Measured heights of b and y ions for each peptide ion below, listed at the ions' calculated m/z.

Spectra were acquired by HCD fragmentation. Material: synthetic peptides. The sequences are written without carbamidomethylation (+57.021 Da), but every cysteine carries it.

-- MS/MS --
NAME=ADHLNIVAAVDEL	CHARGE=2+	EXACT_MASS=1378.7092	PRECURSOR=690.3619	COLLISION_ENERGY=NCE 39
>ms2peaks
* 132.10 [269] <y1>
* 187.07 [6] <b2>
* 261.14 [52] <y2>
* 324.13 [802] <b3>
* 332.67 [28] <b6^2>
* 376.17 [48] <y3>
* 382.21 [70] <b7^2>
* 417.73 [67] <b8^2>
* 437.21 [459] <b4>
* 453.25 [13] <b9^2>
* 475.24 [9] <y4>
* 551.26 [999] <b5>
* 664.34 [920] <b6>
* 763.41 [381] <b7>
* 834.45 [393] <b8>
* 905.48 [250] <b9>
* 1004.55 [15] <b10>
* 1119.58 [15] <b11>

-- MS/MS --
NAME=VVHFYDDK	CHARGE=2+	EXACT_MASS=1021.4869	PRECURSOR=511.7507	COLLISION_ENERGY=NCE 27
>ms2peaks
* 147.11 [91] <y1>
* 199.14 [84] <b2>
* 262.14 [447] <y2>
* 336.20 [210] <b3>
* 377.17 [28] <y3>
* 381.18 [1] <b6^2>
* 412.68 [999] <y6^2>
* 438.70 [2] <b7^2>
* 462.22 [166] <y7^2>
* 483.27 [52] <b4>
* 540.23 [92] <y4>
* 646.33 [13] <b5>
* 687.30 [206] <y5>
* 761.36 [139] <b6>
* 824.36 [252] <y6>
* 876.39 [31] <b7>
* 923.43 [22] <y7>

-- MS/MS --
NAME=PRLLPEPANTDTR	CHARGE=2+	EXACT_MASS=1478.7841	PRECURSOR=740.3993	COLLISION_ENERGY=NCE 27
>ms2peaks
* 175.12 [69] <y1>
* 254.16 [47] <b2>
* 276.17 [999] <y2>
* 367.25 [24] <b3>
* 391.19 [21] <y3>
* 480.33 [37] <b4>
* 706.42 [114] <b6>
* 774.37 [116] <y7>
* 874.51 [25] <b8>
* 1000.47 [121] <y9>
* 1113.55 [38] <y10>
* 1204.63 [845] <b11>
* 1226.64 [46] <y11>

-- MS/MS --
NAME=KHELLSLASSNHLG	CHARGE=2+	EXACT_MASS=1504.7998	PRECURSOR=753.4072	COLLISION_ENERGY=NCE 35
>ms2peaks
* 189.12 [100] <y2>
* 266.16 [995] <b2>
* 326.18 [999] <y3>
* 395.20 [421] <b3>
* 440.23 [111] <y4>
* 490.28 [381] <b9^2>
* 508.29 [436] <b4>
* 527.26 [220] <y5>
* 614.29 [454] <y6>
* 621.37 [467] <b5>
* 659.35 [288] <b12^2>
* 685.33 [414] <y7>
* 689.36 [381] <y13^2>
* 708.40 [194] <b6>
* 798.41 [159] <y8>
* 821.49 [255] <b7>
* 885.44 [481] <y9>
* 892.53 [386] <b8>
* 998.53 [370] <y10>
* 1066.59 [113] <b10>
* 1111.61 [303] <y11>
* 1180.63 [559] <b11>
* 1240.65 [302] <y12>

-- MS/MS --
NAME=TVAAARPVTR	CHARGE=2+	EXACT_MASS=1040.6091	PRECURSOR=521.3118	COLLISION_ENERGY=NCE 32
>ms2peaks
* 175.12 [463] <y1>
* 201.12 [999] <b2>
* 272.16 [191] <b3>
* 470.79 [73] <y9^2>
* 472.29 [317] <y4>
* 570.34 [86] <b6>
* 841.50 [103] <y8>
* 867.50 [216] <b9>

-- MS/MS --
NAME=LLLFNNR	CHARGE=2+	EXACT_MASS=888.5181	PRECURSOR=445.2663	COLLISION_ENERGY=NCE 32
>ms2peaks
* 175.12 [43] <y1>
* 227.18 [250] <b2>
* 275.64 [2] <y4^2>
* 289.16 [18] <y2>
* 332.18 [11] <y5^2>
* 340.26 [8] <b3>
* 403.20 [135] <y3>
* 550.27 [482] <y4>
* 663.36 [999] <y5>
* 776.44 [197] <y6>

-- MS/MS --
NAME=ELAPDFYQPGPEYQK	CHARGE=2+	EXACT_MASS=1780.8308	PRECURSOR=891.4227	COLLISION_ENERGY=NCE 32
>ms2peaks
* 147.11 [34] <y1>
* 243.13 [211] <b2>
* 275.17 [33] <y2>
* 314.17 [29] <b3>
* 409.71 [2] <y7^2>
* 411.22 [2] <b4>
* 438.23 [74] <y3>
* 473.74 [1] <y8^2>
* 567.28 [10] <y4>
* 628.80 [2] <y10^2>
* 664.33 [98] <y5>
* 686.31 [2] <y11^2>
* 721.35 [85] <y6>
* 734.84 [98] <y12^2>
* 770.36 [23] <y13^2>
* 818.40 [999] <y7>
* 836.38 [9] <b7>
* 946.46 [35] <y8>
* 964.44 [8] <b8>
* 1109.53 [81] <y9>
* 1256.59 [54] <y10>
* 1371.62 [42] <y11>
* 1468.67 [125] <y12>
* 1539.71 [15] <y13>

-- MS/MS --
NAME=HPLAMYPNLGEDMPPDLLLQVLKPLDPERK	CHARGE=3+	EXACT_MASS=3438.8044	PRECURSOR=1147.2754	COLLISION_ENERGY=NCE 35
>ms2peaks
* 147.11 [33] <y1>
* 235.12 [310] <b2>
* 303.21 [66] <y2>
* 348.20 [45] <b3>
* 419.24 [33] <b4>
* 491.79 [31] <y8^2>
* 529.31 [999] <y4>
* 550.28 [76] <b5>
* 644.34 [31] <y5>
* 669.81 [34] <b12^2>
* 713.34 [210] <b6>
* 854.47 [456] <y7>
* 924.44 [81] <b8>
* 982.57 [150] <y8>
* 986.09 [70] <y17^2>
* 1037.52 [55] <b9>
* 1051.61 [35] <y18^2>
* 1095.65 [136] <y9>
* 1194.72 [65] <y10>
* 1322.78 [61] <y11>
* 1338.61 [53] <b12>
* 1435.86 [37] <y12>
* 1469.66 [154] <b13>

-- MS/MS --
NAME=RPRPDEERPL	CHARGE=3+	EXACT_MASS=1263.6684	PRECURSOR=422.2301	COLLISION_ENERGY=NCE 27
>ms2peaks
* 205.63 [159] <b3^2>
* 229.15 [267] <y2>
* 254.16 [123] <b2>
* 311.67 [999] <b5^2>
* 376.20 [183] <b6^2>
* 385.26 [121] <y3>
* 410.26 [33] <b3>
* 428.21 [177] <y7^2>
* 440.72 [209] <b7^2>
* 506.26 [54] <y8^2>
* 514.30 [299] <y4>
* 518.77 [125] <b8^2>
* 554.79 [826] <y9^2>
* 643.34 [646] <y5>
* 758.37 [64] <y6>
* 855.42 [181] <y7>

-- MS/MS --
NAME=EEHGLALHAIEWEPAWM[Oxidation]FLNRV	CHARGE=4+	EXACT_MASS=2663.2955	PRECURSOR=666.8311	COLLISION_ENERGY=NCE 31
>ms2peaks
* 274.19 [39] <y2>
* 324.70 [14] <y5^2>
* 388.23 [260] <y3>
* 396.15 [91] <b3>
* 398.21 [57] <y6^2>
* 444.22 [67] <b8^2>
* 453.17 [17] <b4>
* 479.74 [147] <b9^2>
* 491.25 [154] <y7^2>
* 501.31 [420] <y4>
* 536.28 [88] <b10^2>
* 538.26 [11] <b14^3>
* 566.26 [52] <b5>
* 575.30 [219] <y9^2>
* 600.80 [388] <b11^2>
* 637.29 [56] <b6>
* 648.38 [999] <y5>
* 672.98 [19] <b17^3>
* 693.84 [266] <b12^2>
* 750.38 [186] <b7>
* 758.36 [862] <b13^2>
* 795.42 [561] <y6>
* 806.89 [200] <b14^2>
* 842.41 [324] <b15^2>
* 887.44 [71] <b8>
* 935.45 [63] <b16^2>
* 958.47 [66] <b9>
* 981.50 [219] <y7>
* 1052.53 [52] <y8>
* 1071.56 [107] <b10>
* 1149.59 [43] <y9>
* 1200.60 [117] <b11>
* 1386.68 [58] <b12>
* 1515.72 [46] <b13>

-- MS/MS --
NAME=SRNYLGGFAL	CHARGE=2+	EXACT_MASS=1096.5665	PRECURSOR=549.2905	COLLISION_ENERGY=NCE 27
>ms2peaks
* 132.10 [285] <y1>
* 203.14 [449] <y2>
* 244.14 [13] <b2>
* 346.18 [4] <b6^2>
* 350.21 [34] <y3>
* 358.18 [8] <b3>
* 374.69 [40] <b7^2>
* 407.23 [9] <y4>
* 448.22 [166] <b8^2>
* 464.25 [30] <y5>
* 483.74 [117] <b9^2>
* 521.25 [49] <b4>
* 577.33 [14] <y6>
* 634.33 [238] <b5>
* 691.35 [97] <b6>
* 748.37 [380] <b7>
* 895.44 [999] <b8>
* 966.48 [584] <b9>

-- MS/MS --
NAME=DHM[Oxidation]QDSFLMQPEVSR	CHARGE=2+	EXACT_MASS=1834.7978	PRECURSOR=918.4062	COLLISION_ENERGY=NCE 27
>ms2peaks
* 253.09 [424] <b2>
* 262.15 [102] <y2>
* 361.22 [74] <y3>
* 400.13 [199] <b3>
* 528.19 [58] <b4>
* 587.31 [999] <y5>
* 643.21 [208] <b5>
* 715.37 [432] <y6>
* 846.41 [444] <y7>
* 860.89 [328] <y14^2>
* 959.50 [306] <y8>
* 990.40 [228] <b8>
* 1106.57 [187] <y9>
* 1121.44 [167] <b9>
* 1193.60 [304] <y10>
* 1249.50 [278] <b10>
* 1308.63 [115] <y11>
* 1436.68 [80] <y12>
* 1583.72 [86] <y13>

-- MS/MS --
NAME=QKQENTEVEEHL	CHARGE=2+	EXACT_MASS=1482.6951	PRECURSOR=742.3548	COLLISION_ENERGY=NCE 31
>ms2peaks
* 269.16 [999] <y2>
* 398.20 [343] <y3>
* 527.25 [491] <y4>
* 626.31 [359] <y5>
* 676.81 [236] <b11^2>
* 678.33 [204] <y11^2>
* 755.36 [263] <y6>
* 856.40 [305] <y7>
* 970.45 [378] <y8>
* 1099.49 [634] <y9>
* 1227.55 [361] <y10>

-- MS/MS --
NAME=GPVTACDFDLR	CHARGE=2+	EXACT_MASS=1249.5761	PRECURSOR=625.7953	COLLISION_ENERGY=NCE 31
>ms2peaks
* 155.08 [702] <b2>
* 175.12 [83] <y1>
* 254.15 [179] <b3>
* 288.20 [550] <y2>
* 355.20 [74] <b4>
* 403.23 [26] <y3>
* 413.18 [18] <y6^2>
* 426.23 [42] <b5>
* 550.30 [142] <y4>
* 586.27 [9] <b6>
* 597.28 [29] <y10^2>
* 665.33 [104] <y5>
* 825.36 [415] <y6>
* 896.39 [497] <y7>
* 963.39 [15] <b9>
* 997.44 [999] <y8>
* 1096.51 [220] <y9>